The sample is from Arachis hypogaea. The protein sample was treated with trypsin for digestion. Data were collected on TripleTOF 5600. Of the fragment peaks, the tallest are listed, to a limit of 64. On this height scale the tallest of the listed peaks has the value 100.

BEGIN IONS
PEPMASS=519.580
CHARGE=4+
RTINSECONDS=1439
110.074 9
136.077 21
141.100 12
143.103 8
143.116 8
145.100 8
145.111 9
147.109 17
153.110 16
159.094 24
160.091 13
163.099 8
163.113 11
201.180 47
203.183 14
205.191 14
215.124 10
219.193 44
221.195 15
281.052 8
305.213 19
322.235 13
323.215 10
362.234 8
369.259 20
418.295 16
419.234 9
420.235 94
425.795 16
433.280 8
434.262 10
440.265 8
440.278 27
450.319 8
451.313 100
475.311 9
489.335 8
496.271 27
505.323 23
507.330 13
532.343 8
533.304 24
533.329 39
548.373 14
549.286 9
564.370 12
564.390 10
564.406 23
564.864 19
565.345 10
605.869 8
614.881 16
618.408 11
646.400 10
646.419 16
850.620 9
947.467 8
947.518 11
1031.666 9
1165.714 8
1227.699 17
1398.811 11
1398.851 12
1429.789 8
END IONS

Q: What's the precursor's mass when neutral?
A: Taking the proton mass 1.00728 off the m/z and then multiplying by 4 gives 2074.291 Da.

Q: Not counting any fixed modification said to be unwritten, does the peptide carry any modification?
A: Yes, report an iTRAQ 8-plex tag on the N-terminus, an iTRAQ 8-plex tag on K1 and an iTRAQ 8-plex tag on K10.

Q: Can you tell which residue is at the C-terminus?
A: Lysine, symbol K.

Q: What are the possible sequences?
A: [iTRAQ8plex]-K[iTRAQ8plex]IYSQIGLIK[iTRAQ8plex]
Match probability: 99%

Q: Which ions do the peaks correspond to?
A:
y1+: 451.313
y2+: 564.406
b1++: 369.259
b2+: 850.620
b2++: 425.795
b3++: 507.330
b5++: 614.881
b7+: 1398.851
b5-H2O++: 605.869
immonium Y: 136.077
whole tag: 305.213

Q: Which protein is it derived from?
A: Eukaryotic translation initiation factor 3 subunit B (Ahy_B10g104643, A0A444X619), residues 84 to 93 (shared; other genes: 1).

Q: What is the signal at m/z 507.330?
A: That's b3++ at m/z 507.330, in other words the first 3 residues (KIY), charge 2+.